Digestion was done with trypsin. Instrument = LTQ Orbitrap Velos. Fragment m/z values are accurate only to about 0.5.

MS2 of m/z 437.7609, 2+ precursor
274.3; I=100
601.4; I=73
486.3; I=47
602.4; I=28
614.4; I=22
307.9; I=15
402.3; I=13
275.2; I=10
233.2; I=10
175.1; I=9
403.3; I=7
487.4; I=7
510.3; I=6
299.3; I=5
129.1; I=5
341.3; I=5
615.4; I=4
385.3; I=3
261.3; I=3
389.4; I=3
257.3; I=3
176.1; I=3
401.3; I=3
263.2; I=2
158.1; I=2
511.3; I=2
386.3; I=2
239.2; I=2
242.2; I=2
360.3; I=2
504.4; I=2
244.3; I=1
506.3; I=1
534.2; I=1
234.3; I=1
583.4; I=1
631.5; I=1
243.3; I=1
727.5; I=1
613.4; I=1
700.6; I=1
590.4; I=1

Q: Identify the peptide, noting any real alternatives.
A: FLKPDVR, 0.99

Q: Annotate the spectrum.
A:
y1-NH3 158.1
y1 175.1
a2 233.2
y2-NH3 257.3
b2 261.3
y2 274.3
y5++ 307.9
y4 486.3
y4 isotope 487.4
b5 601.4
b5 isotope 602.4
y5 614.4
y5 isotope 615.4